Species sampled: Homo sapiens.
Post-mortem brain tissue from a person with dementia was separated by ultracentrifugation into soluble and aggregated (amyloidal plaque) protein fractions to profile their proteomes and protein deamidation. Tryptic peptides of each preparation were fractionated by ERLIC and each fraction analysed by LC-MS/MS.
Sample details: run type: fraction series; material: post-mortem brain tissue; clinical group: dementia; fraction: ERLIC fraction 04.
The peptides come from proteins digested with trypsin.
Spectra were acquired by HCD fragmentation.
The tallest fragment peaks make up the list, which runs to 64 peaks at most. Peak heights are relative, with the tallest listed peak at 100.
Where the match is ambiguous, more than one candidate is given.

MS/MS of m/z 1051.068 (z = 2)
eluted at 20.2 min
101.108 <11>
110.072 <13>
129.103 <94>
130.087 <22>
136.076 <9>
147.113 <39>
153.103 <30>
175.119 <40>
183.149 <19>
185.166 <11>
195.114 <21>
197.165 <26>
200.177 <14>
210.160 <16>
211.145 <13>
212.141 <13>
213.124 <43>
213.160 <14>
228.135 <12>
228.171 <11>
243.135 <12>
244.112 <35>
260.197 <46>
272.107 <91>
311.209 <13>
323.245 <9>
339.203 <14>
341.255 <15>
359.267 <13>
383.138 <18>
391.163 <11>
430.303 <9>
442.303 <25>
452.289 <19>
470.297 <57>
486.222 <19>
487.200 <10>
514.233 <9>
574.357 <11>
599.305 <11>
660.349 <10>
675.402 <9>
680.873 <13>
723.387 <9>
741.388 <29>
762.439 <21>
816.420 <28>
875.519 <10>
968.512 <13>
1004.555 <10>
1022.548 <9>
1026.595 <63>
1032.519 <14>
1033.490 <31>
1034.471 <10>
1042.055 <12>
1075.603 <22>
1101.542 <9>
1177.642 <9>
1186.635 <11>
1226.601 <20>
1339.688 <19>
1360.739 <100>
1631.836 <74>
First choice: [+43.0058]-KVLEPMPSTAEISTSGAVLK
Conf.: almost certain
Alternative assignments: none found
Molecular formula: C91H157N23O31S
Protein's organism: Homo sapiens
Assignments:
101.108	K immonium
129.103	y1-H2O
130.087	y1-NH3
147.113	y1
228.135	internal GAV
260.197	y2
341.255	y3-H2O
359.267	y3
430.303	y4
470.297	y5-NH3
486.222	internal PSTAE
514.233	internal PMPST
574.357	y6
599.305	internal PSTAEI
675.402	y7
680.873	y14++
723.387	b6-H2O
741.388	b6
762.439	y8
875.519	y9
1004.555	y10
1042.055	p-H2O++
1075.603	y11
1226.601	b11
1339.688	b12
1360.739	y14